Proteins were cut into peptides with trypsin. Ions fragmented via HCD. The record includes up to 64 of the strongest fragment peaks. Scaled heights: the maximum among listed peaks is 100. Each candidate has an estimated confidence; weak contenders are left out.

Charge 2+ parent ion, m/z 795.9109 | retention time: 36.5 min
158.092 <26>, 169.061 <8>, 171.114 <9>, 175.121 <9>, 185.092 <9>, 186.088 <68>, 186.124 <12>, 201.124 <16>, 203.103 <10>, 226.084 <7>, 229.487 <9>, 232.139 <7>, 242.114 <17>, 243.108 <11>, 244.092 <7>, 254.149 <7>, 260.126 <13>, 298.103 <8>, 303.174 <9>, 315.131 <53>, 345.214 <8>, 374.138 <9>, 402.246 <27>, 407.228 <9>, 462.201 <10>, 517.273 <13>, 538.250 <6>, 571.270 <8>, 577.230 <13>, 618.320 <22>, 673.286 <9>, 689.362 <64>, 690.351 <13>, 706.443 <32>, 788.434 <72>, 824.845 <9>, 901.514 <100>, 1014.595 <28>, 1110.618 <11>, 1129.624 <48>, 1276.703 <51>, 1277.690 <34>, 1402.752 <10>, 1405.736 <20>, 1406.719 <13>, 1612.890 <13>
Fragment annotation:
y1 175.121
y2 232.139
y3 303.174
y4 402.246
y5 517.273
y6 618.320
y7 689.362
y8 788.434
y9 901.514
y10 1014.595
y11 1129.624
y12 1276.703
y13 1405.736
b2 186.088
b3 315.131
b4 462.201
b5 577.230
b2-NH3 169.061
b3-NH3 298.103
b6-NH3 673.286
a2 158.092
VA internal 171.114
Shortlist:
* NAEFDILVATDVAGR (0.99)
Formula: C69H111N19O24
Monoisotopic mass: 1589.8049 Da
Precursor error: +1.5 ppm
Cleavages seen: 13 of 14
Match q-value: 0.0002
Order taken from the database: N1-A2